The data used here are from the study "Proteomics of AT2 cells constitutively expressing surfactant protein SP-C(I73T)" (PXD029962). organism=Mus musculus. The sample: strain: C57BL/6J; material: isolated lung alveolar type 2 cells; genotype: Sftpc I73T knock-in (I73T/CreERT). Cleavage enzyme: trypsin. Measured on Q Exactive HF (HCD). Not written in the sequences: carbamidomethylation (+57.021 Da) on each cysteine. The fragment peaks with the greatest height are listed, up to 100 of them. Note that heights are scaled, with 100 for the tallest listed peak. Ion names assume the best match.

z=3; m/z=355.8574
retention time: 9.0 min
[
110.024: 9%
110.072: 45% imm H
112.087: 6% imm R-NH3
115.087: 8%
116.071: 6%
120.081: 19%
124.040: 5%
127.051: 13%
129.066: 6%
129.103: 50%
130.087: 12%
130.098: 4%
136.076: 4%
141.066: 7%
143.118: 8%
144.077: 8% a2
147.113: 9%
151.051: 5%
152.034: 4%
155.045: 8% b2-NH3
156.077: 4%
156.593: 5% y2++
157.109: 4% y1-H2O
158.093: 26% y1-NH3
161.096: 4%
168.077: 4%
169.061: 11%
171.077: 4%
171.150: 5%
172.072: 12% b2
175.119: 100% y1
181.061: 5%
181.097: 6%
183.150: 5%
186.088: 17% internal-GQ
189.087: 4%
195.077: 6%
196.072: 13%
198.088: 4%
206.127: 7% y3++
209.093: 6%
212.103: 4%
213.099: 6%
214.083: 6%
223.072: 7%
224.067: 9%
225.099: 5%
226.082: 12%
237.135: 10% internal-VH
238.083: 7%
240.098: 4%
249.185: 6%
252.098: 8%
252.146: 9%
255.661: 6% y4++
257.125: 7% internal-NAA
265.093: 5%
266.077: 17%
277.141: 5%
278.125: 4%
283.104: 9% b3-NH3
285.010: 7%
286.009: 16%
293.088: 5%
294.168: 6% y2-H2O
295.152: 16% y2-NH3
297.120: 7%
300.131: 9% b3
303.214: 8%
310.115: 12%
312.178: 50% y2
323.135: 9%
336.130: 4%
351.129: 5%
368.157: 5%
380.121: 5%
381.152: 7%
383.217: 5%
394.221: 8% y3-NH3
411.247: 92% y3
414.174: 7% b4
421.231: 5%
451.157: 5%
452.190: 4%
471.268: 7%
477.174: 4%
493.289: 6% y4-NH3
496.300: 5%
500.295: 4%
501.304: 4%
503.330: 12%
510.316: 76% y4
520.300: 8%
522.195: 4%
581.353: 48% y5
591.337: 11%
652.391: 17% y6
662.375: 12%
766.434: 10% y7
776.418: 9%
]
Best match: NGQNAAVVHR
Estimated confidence: confident
Competing matches: none found
Formula: C43H72N18O14; Calculated monoisotopic mass: 1064.5475 Da; Intensity explained: 53%; Cleavages seen: 8 of 9; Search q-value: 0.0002; Species: Mus musculus; Measured neutral mass: 1064.550 Da; Stretches of unproven order: N1-G2